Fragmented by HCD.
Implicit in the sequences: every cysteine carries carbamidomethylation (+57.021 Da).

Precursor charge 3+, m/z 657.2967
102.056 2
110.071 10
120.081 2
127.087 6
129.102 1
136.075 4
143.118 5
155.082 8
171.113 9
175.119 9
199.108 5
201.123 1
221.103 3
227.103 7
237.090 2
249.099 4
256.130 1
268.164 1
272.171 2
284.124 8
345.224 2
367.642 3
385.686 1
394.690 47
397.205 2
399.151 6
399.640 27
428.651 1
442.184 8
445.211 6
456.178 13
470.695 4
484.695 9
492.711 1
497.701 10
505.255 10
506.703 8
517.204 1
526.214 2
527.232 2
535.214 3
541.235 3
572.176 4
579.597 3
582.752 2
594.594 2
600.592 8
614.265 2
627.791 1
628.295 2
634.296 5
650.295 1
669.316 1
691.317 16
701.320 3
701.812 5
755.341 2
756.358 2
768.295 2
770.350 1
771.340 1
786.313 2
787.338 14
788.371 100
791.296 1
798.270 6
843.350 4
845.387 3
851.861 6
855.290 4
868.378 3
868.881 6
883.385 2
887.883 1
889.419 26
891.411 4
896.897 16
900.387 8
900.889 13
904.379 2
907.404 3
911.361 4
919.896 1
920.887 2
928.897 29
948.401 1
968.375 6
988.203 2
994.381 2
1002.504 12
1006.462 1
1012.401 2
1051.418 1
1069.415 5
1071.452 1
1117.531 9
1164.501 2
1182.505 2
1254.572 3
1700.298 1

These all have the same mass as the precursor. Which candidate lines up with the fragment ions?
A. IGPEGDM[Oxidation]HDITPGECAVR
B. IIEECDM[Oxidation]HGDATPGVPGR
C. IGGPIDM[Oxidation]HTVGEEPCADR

A

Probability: 0.99
Matched peaks:
ion	m/z
y1	175.119
y3	345.224
y4	505.255
y5	634.296
y6	691.317
y7	788.371
y7^2+	394.690
y8	889.419
y8^2+	445.211
y9	1002.504
y10	1117.531
y11^2+	627.791
y12^2+	701.320
y14^2+	787.338
y15^2+	851.861
y16^2+	900.387
y16^3+	600.592
y17^2+	928.897
b2	171.113
b3	268.164
b4	397.205
b9	968.375
b9^2+	484.695
b10^2+	541.235
b11	1182.505
y7-17	771.340
y7-18^2+	385.686
y12-64^2+	669.316
y14-64^2+	755.341
y15-17^2+	843.350
y17-64^2+	896.897
y17-18^2+	919.896
b9-64	904.379
b11-18	1164.501
b11-18^2+	582.752
a2	143.118
GP-28 internal	127.087
GP internal	155.082
TP internal	199.108
PE internal	227.103
TPG internal	256.130
GPE internal	284.124
PEGD internal	399.151
immonium E	102.056
immonium H	110.071
y11^2+ isotope	628.295
y16^2+ isotope	900.889